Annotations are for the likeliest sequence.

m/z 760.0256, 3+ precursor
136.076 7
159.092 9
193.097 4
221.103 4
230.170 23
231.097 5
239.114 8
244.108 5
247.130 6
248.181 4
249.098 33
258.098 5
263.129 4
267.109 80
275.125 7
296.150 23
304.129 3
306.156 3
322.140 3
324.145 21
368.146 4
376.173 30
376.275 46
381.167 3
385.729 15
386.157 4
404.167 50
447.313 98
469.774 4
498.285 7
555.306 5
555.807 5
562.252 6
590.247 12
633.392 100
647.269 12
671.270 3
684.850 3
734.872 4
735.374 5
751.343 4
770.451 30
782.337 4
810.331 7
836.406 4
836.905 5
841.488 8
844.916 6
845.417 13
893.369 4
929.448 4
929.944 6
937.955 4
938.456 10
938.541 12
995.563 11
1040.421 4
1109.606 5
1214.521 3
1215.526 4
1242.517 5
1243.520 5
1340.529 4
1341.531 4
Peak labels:
y1	376.275
y2	447.313
y3	633.392
y4	770.451
y4^2	385.729
y5	841.488
y6	938.541
y6^2	469.774
y7	995.563
y7^2	498.285
y8	1109.606
y8^2	555.306
y11^2	734.872
y13^2	844.916
y14^2	937.955
b2	267.109
b3	404.167
b4	590.247
b5	647.269
b6	810.331
b8	1040.421
b11	1340.529
y13-NH3^2	836.406
y14-NH3^2	929.448
b2-H2O	249.098
b3-H2O	386.157
b7-H2O	893.369
a2	239.114
a3	376.173
a4	562.252
a6	782.337
internal TE	231.097
internal WG	244.108
internal HH-CO	247.130
internal HH	275.125
internal HW-CO	296.150
internal GYT-H2O	304.129
internal PAH	306.156
internal GYT	322.140
internal HW	324.145
internal HWG	381.167
Imm-Y	136.076
Imm-W	159.092
intact tag	230.170
y8^2 M+1	555.807
y11^2 M+1	735.374
y13-NH3^2 M+1	836.905
y14-NH3^2 M+1	929.944
b11 M+1	1341.531
Sequences that fit:
- [Acetyl]-SHHWGYTEENGPAHWAK[TMT6plex]	0.99
PTMs: acetylation on the N-terminus and a TMT 6/10/11-plex tag on K17; Molecular formula: C101[13C]4H141N28[15N]O29; Explained intensity: 91%; Bonds covered: 14 of 16; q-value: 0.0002; From protein: Carbonic anhydrase (CAH1, Q9V396); Position in protein: 2-18; Organism: Drosophila melanogaster; Residues whose order the peaks leave open: S1-H2, T7-E8

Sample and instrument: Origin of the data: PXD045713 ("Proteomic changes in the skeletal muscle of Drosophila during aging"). Organism(s): Drosophila melanogaster. Protease: trypsin. The instrument in this experiment was Orbitrap Fusion; ions were fragmented by HCD.